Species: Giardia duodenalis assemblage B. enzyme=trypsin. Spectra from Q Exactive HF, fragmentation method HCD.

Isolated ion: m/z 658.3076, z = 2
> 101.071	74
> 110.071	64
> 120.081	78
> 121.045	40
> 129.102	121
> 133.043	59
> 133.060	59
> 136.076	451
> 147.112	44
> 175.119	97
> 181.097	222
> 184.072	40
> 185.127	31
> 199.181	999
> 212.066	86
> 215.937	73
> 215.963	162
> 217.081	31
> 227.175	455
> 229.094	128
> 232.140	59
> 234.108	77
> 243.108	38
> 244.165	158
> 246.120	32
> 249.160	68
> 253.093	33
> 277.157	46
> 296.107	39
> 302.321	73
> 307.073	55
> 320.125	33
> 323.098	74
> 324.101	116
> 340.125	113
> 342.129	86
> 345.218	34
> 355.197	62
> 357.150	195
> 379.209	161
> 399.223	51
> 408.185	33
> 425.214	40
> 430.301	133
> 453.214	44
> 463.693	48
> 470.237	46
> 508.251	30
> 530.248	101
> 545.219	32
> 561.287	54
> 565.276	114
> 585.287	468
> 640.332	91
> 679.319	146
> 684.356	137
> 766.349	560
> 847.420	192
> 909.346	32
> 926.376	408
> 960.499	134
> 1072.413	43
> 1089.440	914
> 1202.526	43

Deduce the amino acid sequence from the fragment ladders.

Since the precursor at m/z 658.3076 has charge 2+, its neutral mass is 1314.601 Da.

Stepping through the y ions from the C-terminus, beginning from water plus a proton (19.018):
y1 175.119: +156.101 = R
y2 232.140: +57.021 = G
y3 379.209: +147.069 = F
y4 508.251: +129.042 = E
y5 565.276: +57.025 = G
y6 679.319: +114.043 = N
y7 766.349: +87.030 = S
y8 926.376: +160.027 = C(+57.02)
y9 1089.440: +163.064 = Y
y10 1202.526: +113.086 = L/I
Gap between the last y ion and the whole peptide (MH+): 113.08 = L/I

The sequence assigned to this spectrum is IIYC[+57.0215]SNGEFGR, and its computed mass is 1314.603 Da. Note that the steps do not separate L from I.

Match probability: 99%
Matched peaks: 120.081 -> Imm-F | 133.043 -> Imm-C(cam) | 136.076 -> Imm-Y | 175.119 -> y1 | 199.181 -> a2 | 227.175 -> b2 | 232.140 -> y2 | 249.160 -> IY-CO internal | 277.157 -> IY internal | 296.107 -> YC[+57.0215]-CO internal | 324.101 -> YC[+57.0215] internal | 379.209 -> y3 | 463.693 -> y8++ | 508.251 -> y4 | 565.276 -> y5 | 679.319 -> y6 | 766.349 -> y7 | 909.346 -> y8-NH3 | 926.376 -> y8 | 1072.413 -> y9-NH3 | 1089.440 -> y9 | 1202.526 -> y10
Another precursor seems to contribute: NNQLYVPDEPK [z=2] - 147.112 -> y1 | 229.094 -> b2 | 244.165 -> y2 | 357.150 -> b3 | 470.237 -> b4 | 585.287 -> y5 | 684.356 -> y6 | 847.420 -> y7 | 960.499 -> y8